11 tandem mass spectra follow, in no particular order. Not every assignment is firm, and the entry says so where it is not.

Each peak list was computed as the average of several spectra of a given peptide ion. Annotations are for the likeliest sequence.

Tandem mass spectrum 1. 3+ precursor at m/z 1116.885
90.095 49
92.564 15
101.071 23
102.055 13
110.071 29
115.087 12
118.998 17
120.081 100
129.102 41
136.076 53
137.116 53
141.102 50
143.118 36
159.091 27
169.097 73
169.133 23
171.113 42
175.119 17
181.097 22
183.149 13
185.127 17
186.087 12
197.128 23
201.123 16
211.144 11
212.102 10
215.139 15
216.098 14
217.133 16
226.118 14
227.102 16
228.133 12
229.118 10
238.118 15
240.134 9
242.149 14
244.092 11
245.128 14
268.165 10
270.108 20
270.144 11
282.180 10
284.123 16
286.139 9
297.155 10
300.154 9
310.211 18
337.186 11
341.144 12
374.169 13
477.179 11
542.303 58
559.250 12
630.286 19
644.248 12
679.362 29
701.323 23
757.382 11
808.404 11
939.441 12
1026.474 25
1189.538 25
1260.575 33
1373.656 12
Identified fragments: 175.119: y1 +R | 542.303: y6 | 679.362: y7 +H | 808.404: y8 +E | 939.441: y9 +M | 1026.474: y10 +S | 1189.538: y11 +Y | 1260.575: y12 +A | 1373.656: y13 +I | 171.113: b2 +AV | 300.154: b3 +E | 143.118: a2 | 226.118: int PGA | 286.139: int VEG | 297.155: int PGAA | 374.169: int PFE | 477.179: int PFEC | 102.055: Imm-E | 110.071: Imm-H | 120.081: Imm-F | 136.076: Imm-Y
Proposed peptide: AVEGTPFECLKDAFVGPTLIAYSMEHPGAAAR
Estimated confidence: 90%
Theoretical neutral mass: 3347.6319 Da

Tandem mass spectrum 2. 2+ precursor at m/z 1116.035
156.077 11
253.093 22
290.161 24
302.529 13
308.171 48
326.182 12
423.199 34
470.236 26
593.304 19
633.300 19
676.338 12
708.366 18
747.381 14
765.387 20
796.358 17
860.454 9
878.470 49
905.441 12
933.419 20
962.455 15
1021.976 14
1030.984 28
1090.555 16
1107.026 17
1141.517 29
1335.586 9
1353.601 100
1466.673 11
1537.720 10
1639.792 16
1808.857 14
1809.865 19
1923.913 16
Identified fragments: 470.236: y4 | 633.300: y5 +Y | 796.358: y6 +Y | 933.419: y7 +H | 1141.517: y9 +AH | 1353.601: y11 +PD | 1466.673: y12 +I | 1537.720: y13 +A | 1808.857: y16 +GLT | 1923.913: y17 +N(+0.98) | 962.455: y17^2 | 1030.984: y18^2 +H | 308.171: b3 +AVH | 423.199: b4 +N(+0.98) | 593.304: b6 +GL | 765.387: b8 +TA | 878.470: b9 +I | 1090.555: b11 +PD | 1335.586: y11-H2O | 1021.976: y18-H2O^2 | 290.161: b3-H2O | 676.338: b7-H2O | 747.381: b8-H2O | 860.454: b9-H2O | 1107.026: precursor-H2O^2 | 253.093: int HN(+0.98) | 1809.865: y16 M+1
Proposed peptide: AVHN(+0.98)GLTAIPDAHHYYHGEK
Estimated confidence: 99%
Theoretical neutral mass: 2230.0556 Da

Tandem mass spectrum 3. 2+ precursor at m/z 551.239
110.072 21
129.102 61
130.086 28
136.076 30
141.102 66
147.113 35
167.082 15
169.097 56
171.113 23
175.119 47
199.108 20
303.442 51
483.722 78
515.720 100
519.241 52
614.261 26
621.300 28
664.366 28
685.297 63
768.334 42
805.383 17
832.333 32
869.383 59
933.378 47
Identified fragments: 175.119: y1 +R | 614.261: y4 +EM(+15.99)Y | 685.297: y5 +A | 832.333: y6 +M(+15.99) | 933.378: y7 +T | 515.720: y8^2 +P | 169.097: b2 +AP | 621.300: y5-CH4SO | 768.334: y6-CH4SO | 869.383: y7-CH4SO | 483.722: y8-CH4SO^2 | 141.102: a2 | 519.241: precursor-CH4SO^2 | 171.113: int PT-CO | 199.108: int PT | 136.076: Imm-Y
Proposed peptide: APTM(+15.99)AEM(+15.99)YR
Estimated confidence: 99%
Theoretical neutral mass: 1100.4631 Da

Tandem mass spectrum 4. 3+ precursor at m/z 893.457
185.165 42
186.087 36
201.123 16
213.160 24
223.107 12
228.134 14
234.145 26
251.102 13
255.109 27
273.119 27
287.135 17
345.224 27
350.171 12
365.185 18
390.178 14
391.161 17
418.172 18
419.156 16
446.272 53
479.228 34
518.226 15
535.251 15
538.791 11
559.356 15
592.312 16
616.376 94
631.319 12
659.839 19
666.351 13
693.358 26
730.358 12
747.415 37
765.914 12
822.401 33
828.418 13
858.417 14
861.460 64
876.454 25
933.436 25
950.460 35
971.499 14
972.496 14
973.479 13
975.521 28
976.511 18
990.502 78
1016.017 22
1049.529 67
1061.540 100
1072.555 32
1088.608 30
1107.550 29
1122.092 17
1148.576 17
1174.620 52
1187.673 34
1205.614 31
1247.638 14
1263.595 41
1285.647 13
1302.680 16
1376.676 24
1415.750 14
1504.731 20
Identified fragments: 345.224: y3 +GLR | 446.272: y4 +T | 559.356: y5 +I | 616.376: y6 +G | 747.415: y7 +M | 861.460: y8 +N | 990.502: y9 +E | 1061.540: y10 +A | 1174.620: y11 +L | 1302.680: y12 +Q | 1016.017: y19^2 | 1072.555: y20^2 +I | 1122.092: y21^2 +V | 186.087: b2 +AN | 273.119: b3 +S | 535.251: b5 +YV | 1148.576: b11 | 1263.595: b12 +D | 1376.676: b13 +I | 1504.731: b14 +Q | 972.496: y9-H2O | 973.479: y9-NH3 | 1285.647: y12-NH3 | 255.109: b3-H2O | 418.172: b4-H2O | 419.156: b4-NH3 | 518.226: b5-NH3 | 185.165: int VI-CO | 213.160: int VI | 223.107: int SY-CO | 251.102: int SY | 350.171: int SYV
Proposed peptide: ANSYVIGDRATDIQLAENMGITGLR
Estimated confidence: 99%
Theoretical neutral mass: 2677.3494 Da

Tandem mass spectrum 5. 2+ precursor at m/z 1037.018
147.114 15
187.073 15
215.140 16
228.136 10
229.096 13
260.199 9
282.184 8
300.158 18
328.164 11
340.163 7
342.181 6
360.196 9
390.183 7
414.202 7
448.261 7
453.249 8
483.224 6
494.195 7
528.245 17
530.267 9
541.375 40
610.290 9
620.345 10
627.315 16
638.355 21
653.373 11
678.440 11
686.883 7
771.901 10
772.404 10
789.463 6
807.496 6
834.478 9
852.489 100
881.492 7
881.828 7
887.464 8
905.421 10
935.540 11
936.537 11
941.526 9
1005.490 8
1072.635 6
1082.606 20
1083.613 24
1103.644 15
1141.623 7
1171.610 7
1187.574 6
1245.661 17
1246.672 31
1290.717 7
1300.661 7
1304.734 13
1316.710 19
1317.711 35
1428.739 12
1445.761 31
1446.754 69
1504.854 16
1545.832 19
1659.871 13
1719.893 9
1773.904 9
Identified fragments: 147.114: y1 +K | 260.199: y2 +L | 541.375: y5 +PAL | 678.440: y6 +H | 807.496: y7 +Q(+0.98) | 936.537: y8 +E | 1083.613: y9 +F | 1246.672: y10 +Y | 1317.711: y11 +A | 1446.754: y12 +E | 1545.832: y13 +V | 1659.871: y14 +N | 1773.904: y15 +N | 887.464: y15^2 | 187.073: b2 +DA | 300.158: b3 +I | 414.202: b4 +N | 528.245: b5 +N | 627.315: b6 +V | 1300.661: y11-NH3 | 1428.739: y12-H2O | 610.290: b6-NH3 | 228.136: int IN | 229.096: int NN | 282.184: int PAL | 328.164: int NNV | 342.181: int INN
Proposed peptide: DAINNVEAYFEQ(+0.98)HPALLK
Estimated confidence: 95%
Theoretical neutral mass: 2072.0215 Da

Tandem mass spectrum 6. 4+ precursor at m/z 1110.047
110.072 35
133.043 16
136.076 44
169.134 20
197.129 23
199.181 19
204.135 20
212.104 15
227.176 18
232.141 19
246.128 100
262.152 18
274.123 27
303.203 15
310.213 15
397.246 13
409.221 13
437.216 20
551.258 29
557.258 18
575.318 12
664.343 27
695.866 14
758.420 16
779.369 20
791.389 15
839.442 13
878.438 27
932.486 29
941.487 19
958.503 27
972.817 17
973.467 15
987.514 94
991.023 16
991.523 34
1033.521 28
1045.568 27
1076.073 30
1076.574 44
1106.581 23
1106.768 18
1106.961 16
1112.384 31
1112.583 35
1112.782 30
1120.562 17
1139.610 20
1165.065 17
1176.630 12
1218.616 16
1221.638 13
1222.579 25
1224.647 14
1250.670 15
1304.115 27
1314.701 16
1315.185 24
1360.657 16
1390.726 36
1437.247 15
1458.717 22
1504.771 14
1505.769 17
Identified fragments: 204.135: y2 +GK | 303.203: y3 +V | 839.442: y8 | 1033.521: y10 +GH | 1390.726: y13 +PFI | 695.866: y13^2 | 1504.771: y14 +N | 941.487: y17^2 +TYL | 991.023: y18^2 +V | 1076.073: y20^2 +GI | 274.123: b2 +C(+57.02)I | 932.486: y17-H2O^2 | 1224.647: y23-NH3^2 | 1437.247: y26-NH3^2 | 133.043: a1 | 246.128: a2 | 110.072: Imm-H | 136.076: Imm-Y | 991.523: y18^2 M+1 | 1076.574: y20^2 M+1 | 1505.769: y14 M+1
Proposed peptide: C(+57.02)IN(+0.98)GITANKEVC(+57.02)EGYVYNSIGIVTYLNPFIGHHNGDIVGK
Estimated confidence: 55%
Runners-up: C(+57.02)INGITANKEVC(+57.02)EGYVYN(+0.98)SIGIVTYLNPFIGHHNGDIVGK - 15%; C(+57.02)INGITAN(+0.98)KEVC(+57.02)EGYVYNSIGIVTYLNPFIGHHNGDIVGK - 10%

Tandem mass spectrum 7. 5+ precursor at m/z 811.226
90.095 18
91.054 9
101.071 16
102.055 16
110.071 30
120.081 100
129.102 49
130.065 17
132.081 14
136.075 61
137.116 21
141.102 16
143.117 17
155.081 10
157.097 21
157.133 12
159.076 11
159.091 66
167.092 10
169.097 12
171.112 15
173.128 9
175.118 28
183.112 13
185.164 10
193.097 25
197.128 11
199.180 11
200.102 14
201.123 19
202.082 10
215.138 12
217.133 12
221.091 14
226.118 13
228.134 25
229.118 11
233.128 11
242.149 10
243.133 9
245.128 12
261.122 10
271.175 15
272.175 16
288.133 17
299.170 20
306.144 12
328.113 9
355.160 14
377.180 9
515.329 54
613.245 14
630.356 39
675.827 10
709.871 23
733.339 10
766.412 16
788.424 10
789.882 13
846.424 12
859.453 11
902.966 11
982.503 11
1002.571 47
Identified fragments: 175.118: y1 +R | 515.329: y5 | 630.356: y6 +N(+0.98) | 1002.571: y9 +PFK | 709.871: y13^2 | 766.412: y14^2 +L | 859.453: y15^2 +W | 159.076: b2 +AS | 306.144: b3 +F | 377.180: b4 +A | 271.175: y2-NH3 | 288.133: b3-H2O | 226.118: int PAG | 228.134: int GVA | 299.170: int LQG | 355.160: int PAGE | 613.245: int PAGEEE | 101.071: Imm-Q | 102.055: Imm-E | 110.071: Imm-H | 120.081: Imm-F | 159.091: Imm-W
Proposed peptide: ASFALQGAHLLSWKPAGEEEVLWLSNNTPFKN(+0.98)GVAIR
Estimated confidence: 90%
Theoretical neutral mass: 4051.0956 Da

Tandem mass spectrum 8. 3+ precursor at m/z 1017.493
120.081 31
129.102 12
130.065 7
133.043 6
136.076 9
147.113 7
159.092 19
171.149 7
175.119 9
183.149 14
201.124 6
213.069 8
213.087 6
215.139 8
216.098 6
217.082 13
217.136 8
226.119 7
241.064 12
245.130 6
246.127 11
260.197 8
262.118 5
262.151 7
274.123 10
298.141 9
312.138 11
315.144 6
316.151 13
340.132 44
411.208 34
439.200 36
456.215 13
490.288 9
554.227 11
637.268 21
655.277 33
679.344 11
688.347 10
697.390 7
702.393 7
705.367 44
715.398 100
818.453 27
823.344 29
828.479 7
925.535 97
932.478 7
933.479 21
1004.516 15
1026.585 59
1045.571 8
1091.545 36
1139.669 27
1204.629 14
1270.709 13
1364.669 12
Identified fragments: 147.113: y1 +K | 260.197: y2 +L | 490.288: y4 +TE | 715.398: y7 +PGA | 828.479: y8 +L | 925.535: y9 +P | 1026.585: y10 +T | 1139.669: y11 +I | 129.102: y1-H2O | 697.390: y7-H2O | 133.043: a1 | 216.098: int TGG | 226.119: int PGA | 262.118: int GGF | 298.141: int VDT-H2O | 316.151: int VDT | 456.215: int PGATE | 120.081: Imm-F | 159.092: Imm-W
Proposed peptide: C(+57.02)PVVDTWWQTETGGFM(+15.99)ITPLPGATELK
Estimated confidence: 50%
Runners-up: C(+57.02)PVVDTW(+15.99)WQTETGGFMITPLPGATELK - 20%; C(+57.02)PVVDTWW(+15.99)QTETGGFMITPLPGATELK - 20%

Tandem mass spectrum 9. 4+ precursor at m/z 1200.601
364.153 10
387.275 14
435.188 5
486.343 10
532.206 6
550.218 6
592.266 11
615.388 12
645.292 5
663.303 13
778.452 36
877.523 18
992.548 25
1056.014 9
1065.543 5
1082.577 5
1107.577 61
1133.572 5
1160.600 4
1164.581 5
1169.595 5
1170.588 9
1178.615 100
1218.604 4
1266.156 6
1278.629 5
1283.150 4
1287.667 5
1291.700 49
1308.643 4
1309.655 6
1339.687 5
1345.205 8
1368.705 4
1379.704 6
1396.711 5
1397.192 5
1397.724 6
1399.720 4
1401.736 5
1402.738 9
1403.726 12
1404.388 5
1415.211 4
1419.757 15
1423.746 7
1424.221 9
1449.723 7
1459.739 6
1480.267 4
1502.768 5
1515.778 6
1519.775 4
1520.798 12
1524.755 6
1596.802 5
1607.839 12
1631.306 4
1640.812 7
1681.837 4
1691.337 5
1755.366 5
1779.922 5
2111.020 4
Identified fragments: 387.275: y3 +VLR | 486.343: y4 +V | 615.388: y5 +E | 778.452: y6 +Y | 877.523: y7 +V | 992.548: y8 +D | 1107.577: y9 +D | 1178.615: y10 +A | 1291.700: y11 +L | 1419.757: y12 +Q | 1520.798: y13 +T | 1607.839: y14 +S | 1779.922: y16 +TA | 1345.205: y24^2 | 1379.704: y36^3 | 592.266: b5 | 663.303: b6 +A | 1278.629: b12 | 1681.837: b15 +FQK | 2111.020: b18 +DWQ | 1056.014: b18^2 | 1218.604: b21^2 +PEV | 1396.711: b24^2 +KLD | 1596.802: b28^2 | 1160.600: y10-H2O | 1401.736: y12-H2O | 1402.738: y12-NH3 | 1287.667: y23-H2O^2 | 645.292: b6-H2O | 1631.306: b29-H2O^2 | 364.153: int SFE | 435.188: int SFEA | 1397.192: b24^2 M+1 | 1403.726: y12-NH3 M+1
Proposed peptide: DISFEAPNAPHVFQKDWQPEVKLDLDTASTQLADDVYEVVLR
Estimated confidence: 90%
Theoretical neutral mass: 4798.3766 Da

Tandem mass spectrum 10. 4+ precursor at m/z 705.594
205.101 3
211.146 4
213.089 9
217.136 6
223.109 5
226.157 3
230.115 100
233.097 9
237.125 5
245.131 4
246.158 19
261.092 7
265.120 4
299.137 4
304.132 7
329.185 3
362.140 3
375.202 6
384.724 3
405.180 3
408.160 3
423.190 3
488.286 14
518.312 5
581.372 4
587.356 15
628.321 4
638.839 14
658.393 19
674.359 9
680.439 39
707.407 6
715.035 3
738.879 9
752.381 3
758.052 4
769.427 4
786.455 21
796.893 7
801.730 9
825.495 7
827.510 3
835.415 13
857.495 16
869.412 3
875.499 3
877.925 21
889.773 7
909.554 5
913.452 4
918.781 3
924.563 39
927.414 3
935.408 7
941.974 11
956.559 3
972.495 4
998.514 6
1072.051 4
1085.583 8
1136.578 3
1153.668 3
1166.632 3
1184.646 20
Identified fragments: 246.158: y2 +AR | 375.202: y3 +E | 488.286: y4 +I | 587.356: y5 +V | 658.393: y6 +A | 786.455: y7 +Q | 857.495: y8 +A | 956.559: y9 +V | 423.190: b4 | 769.427: y7-NH3 | 384.724: y7-H2O^2 | 304.132: b3-H2O | 405.180: b4-H2O | 299.137: int PSN
Proposed peptide: ASYTM(+15.99)EFLKYDEAPSNVAQAVIEAR
Estimated confidence: 90%
Theoretical neutral mass: 2818.3484 Da

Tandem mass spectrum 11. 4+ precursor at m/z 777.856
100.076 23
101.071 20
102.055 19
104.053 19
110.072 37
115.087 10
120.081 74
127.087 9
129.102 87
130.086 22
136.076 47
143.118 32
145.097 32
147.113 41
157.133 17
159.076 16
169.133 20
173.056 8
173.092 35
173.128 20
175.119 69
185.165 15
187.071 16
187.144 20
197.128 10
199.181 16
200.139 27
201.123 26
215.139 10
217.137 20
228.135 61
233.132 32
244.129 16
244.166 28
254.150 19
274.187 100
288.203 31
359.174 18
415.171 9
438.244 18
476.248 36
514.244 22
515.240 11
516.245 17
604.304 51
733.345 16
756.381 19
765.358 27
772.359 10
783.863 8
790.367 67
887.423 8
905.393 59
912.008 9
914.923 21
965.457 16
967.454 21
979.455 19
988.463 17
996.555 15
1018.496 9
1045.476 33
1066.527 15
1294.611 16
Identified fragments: 175.119: y1 +R | 274.187: y2 +V | 476.248: y4 +SD | 604.304: y5 +Q | 733.345: y6 +E | 790.367: y7 +G | 905.393: y8 +D | 1018.496: y9 +L | 979.455: y25^3 | 173.092: b2 +AT | 772.359: b7 | 783.863: b14^2 | 914.923: b16^2 +VY | 988.463: b17^2 +F | 254.150: b3-H2O | 145.097: a2 | 244.166: a3 | 159.076: int GE-CO | 169.133: int PV-CO | 173.056: int DG | 173.128: int TV-CO | 187.071: int GE | 197.128: int PV | 201.123: int TV | 244.129: int DK | 514.244: int NHVY | 101.071: Imm-Q | 102.055: Imm-E | 104.053: Imm-M | 110.072: Imm-H | 120.081: Imm-F | 136.076: Imm-Y | 515.240: int NHVY M+1
Proposed peptide: ATVDKPC(+57.02)PVN(+0.98)MTNHVYFN(+0.98)LDGEQSDVR
Estimated confidence: 55%
Runners-up: ATVDKPC(+57.02)PVNMTN(+0.98)HVYFN(+0.98)LDGEQSDVR - 40%

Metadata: Source species: Escherichia coli. Fragmentation by HCD.